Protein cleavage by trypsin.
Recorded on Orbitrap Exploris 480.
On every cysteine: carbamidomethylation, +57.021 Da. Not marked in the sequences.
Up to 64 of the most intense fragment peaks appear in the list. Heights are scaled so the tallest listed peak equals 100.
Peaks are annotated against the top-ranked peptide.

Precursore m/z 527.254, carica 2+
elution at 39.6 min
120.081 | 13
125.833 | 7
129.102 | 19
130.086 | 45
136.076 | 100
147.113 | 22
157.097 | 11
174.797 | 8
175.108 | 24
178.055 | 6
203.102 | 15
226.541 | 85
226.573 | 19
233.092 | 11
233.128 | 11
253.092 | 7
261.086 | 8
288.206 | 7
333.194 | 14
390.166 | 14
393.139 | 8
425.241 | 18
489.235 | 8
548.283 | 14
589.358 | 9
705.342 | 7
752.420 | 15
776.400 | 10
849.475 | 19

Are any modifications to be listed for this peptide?
No, none.

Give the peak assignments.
[(136.076, "imm Y"), (130.086, "y1-NH3"), (147.113, "y1"), (129.102, "y1-H2O"), (333.194, "y2"), (548.283, "y4"), (776.400, "y6"), (261.086, "b2-NH3"), (393.139, "b3")]

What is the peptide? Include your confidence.
* YNDITNWK: very high

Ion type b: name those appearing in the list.
b3.